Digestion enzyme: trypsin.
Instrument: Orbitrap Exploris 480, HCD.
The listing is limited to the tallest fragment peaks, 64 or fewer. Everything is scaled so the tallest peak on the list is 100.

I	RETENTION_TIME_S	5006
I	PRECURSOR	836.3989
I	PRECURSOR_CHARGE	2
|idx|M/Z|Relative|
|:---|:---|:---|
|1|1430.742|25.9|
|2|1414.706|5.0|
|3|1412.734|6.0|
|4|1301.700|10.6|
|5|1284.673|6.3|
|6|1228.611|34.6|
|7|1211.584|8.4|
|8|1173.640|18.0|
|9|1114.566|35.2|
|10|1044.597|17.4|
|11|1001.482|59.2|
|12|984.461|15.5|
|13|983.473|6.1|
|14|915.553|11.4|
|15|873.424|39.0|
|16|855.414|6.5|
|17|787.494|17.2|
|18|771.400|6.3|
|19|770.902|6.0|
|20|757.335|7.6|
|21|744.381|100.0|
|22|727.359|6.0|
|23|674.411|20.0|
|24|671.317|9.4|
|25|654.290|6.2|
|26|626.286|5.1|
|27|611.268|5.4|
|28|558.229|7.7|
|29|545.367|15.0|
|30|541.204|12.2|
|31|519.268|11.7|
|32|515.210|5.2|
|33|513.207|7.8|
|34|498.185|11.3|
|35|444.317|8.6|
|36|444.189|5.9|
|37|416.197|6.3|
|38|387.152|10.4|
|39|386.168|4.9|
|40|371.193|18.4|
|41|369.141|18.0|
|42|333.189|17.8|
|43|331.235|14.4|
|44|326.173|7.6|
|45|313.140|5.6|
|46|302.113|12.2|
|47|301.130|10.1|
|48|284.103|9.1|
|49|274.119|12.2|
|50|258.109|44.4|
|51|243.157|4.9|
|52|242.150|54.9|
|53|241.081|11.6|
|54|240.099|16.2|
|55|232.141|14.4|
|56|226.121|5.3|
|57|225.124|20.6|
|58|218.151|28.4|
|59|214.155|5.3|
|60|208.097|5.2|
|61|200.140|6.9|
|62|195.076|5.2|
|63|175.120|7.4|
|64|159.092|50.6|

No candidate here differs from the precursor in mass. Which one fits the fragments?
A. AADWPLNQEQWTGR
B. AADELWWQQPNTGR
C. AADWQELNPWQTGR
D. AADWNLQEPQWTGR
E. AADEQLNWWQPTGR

D - AADWNLQEPQWTGR. In terms of matched b and y ions, the counts are 8 for A, 6 for B, 8 for C, 13 for D and 8 for E.

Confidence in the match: 99%
Peaks accounted for: 159.092 is immonium W; 175.120 is y1; 226.121 is PQ internal; 232.141 is y2; 240.099 is b3-H2O; 258.109 is b3; 274.119 is DW-CO internal; 301.130 is WN internal; 302.113 is DW internal; 333.189 is y3; 416.197 is a4; 444.189 is b4; 519.268 is y4; 541.204 is b5-NH3; 558.229 is b5; 654.290 is b6-NH3; 671.317 is b6; 727.359 is y6-NH3; 744.381 is y6; 855.414 is y7-H2O; 873.424 is y7; 983.473 is y8-H2O; 984.461 is y8-NH3; 1001.482 is y8; 1114.566 is y9; 1211.584 is y10-NH3; 1228.611 is y10
Probably mixed in: IQEQEEQIETLIAK/2 at m/z 836.45, with 218.151 is y2; 242.150 is b2; 331.235 is y3; 371.193 is b3; 444.317 is y4; 545.367 is y5; 674.411 is y6; 757.335 is b6; 787.494 is y7; 915.553 is y8; 1044.597 is y9; 1173.640 is y10; 1301.700 is y11; 1430.742 is y12